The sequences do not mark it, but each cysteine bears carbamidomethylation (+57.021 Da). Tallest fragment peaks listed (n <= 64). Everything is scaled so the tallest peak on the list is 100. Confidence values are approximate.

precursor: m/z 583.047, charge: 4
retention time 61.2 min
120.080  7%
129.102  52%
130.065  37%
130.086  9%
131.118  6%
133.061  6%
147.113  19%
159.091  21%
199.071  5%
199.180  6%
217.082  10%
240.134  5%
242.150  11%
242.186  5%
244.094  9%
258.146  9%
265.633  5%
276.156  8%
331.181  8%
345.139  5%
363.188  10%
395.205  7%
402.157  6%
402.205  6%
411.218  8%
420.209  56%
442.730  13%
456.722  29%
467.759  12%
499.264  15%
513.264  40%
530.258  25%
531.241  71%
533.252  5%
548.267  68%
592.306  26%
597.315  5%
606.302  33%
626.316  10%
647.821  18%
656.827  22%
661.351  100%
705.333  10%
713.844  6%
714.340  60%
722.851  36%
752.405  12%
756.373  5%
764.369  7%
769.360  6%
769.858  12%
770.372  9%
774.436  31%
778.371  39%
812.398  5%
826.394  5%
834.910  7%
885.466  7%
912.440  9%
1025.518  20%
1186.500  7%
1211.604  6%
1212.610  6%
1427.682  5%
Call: KLQSGTHCLWTDQLLQGSEK
Match probability: 0.99
PTMs: only the fixed ones
Calculated monoisotopic mass: 2328.1532 Da
Intensity explained: 78%
Precursor neutral mass: 2328.159 Da
Peptide ends: one end was not made by the enzyme
Matched peaks:
- y1+, 147.113
- y2+, 276.156
- y3+, 363.188
- y4+, 420.209
- y5+, 548.267
- y6+, 661.351
- y6++, 331.181
- y7+, 774.436
- b2+, 242.186
- b7+, 752.405
- b8+, 912.440
- b8++, 456.722
- b9+, 1025.518
- b9++, 513.264
- b10+, 1211.604
- b10++, 606.302
- b11++, 656.827
- b12+, 1427.682
- b12++, 714.340
- b13++, 778.371
- b14++, 834.910
- y1-H2O+, 129.102
- y1-NH3+, 130.086
- y2-H2O+, 258.146
- y5-H2O+, 530.258
- y5-NH3+, 531.241
- y5-H2O++, 265.633
- y8-NH3+, 885.466
- b11-H2O++, 647.821
- b12-H2O++, 705.333
- b13-H2O++, 769.360
- b13-NH3++, 769.858
- b14-NH3++, 826.394
- int(TD-H2O), 199.071
- int(TD), 217.082
- int(LQ), 242.150
- int(DQ), 244.094
- int(TDQ), 345.139
- imm. W, 159.091
- b10+ M+1, 1212.610

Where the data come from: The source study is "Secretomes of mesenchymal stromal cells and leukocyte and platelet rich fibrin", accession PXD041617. Derived from Homo sapiens. Sample details: material: L-PRF conditioned medium; extract: conditioned medium, 3 kDa ultrafiltration. Peptides were generated by digestion with trypsin. Run on LTQ Orbitrap Elite, fragmented with HCD.